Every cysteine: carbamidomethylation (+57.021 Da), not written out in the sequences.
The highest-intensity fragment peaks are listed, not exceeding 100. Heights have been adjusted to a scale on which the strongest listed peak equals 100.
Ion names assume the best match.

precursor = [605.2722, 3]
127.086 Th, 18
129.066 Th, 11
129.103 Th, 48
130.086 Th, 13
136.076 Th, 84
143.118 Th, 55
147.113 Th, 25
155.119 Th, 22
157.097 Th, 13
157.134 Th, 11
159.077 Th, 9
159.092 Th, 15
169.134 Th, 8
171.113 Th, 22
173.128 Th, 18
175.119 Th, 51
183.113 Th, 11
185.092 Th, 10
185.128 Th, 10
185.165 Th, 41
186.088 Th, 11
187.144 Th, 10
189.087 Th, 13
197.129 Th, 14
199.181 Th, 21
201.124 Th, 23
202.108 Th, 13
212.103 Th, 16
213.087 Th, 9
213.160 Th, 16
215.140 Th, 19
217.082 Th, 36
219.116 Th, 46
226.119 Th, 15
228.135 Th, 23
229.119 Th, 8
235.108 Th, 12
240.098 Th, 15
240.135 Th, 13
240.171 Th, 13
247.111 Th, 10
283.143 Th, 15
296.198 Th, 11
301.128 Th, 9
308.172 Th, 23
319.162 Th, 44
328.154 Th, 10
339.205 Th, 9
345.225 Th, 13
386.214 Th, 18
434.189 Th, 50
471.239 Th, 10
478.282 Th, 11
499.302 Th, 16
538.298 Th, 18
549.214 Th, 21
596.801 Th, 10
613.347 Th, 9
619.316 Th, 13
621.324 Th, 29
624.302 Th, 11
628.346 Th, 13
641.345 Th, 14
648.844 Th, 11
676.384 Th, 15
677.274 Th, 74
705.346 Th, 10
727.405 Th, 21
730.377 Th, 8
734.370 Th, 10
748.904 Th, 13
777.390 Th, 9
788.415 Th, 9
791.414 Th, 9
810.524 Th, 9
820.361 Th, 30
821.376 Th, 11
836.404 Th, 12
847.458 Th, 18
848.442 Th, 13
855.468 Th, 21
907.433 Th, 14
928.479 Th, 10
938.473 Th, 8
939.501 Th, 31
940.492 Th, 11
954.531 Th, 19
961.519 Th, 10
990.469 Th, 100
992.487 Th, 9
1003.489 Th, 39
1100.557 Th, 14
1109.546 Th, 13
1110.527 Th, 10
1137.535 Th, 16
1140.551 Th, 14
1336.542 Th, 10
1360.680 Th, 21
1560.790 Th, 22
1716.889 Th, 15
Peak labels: 129.103 = y1-18, 130.086 = y1-17, 136.076 = immonium Y, 143.118 = a2, 147.113 = y1, 171.113 = b2, 228.135 = b3, 308.172 = internal GLH, 319.162 = y3, 434.189 = y4, 471.239 = internal GLHY, 478.282 = b5, 549.214 = y5, 613.347 = a6, 624.302 = b12-18(2+), 641.345 = b6, 677.274 = y7, 788.415 = b7, 990.469 = b9, 1109.546 = a10, 1137.535 = b10, 1336.542 = y12
Best hit: AVGLHYFSDFAGN[Deamidated]DGDK
Match probability: 99%
Modifications: deamidation on N13
Calculated monoisotopic mass: 1812.7955 Da
Mass error: -0.4 ppm
Intensity explained: 36%
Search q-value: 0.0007

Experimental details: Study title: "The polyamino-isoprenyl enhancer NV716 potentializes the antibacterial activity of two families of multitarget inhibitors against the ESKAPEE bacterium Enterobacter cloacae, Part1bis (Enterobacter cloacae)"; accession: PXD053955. Biological source: Enterobacter cloacae. The sample: strain: ATCC 23355; material: cell lysate; extract: streptavidin enrichment of click-labelled proteins. The digesting enzyme was trypsin. Recorded on Q Exactive Plus. Where isotope peaks gave a fragment's charge, it was converted to its singly charged m/z.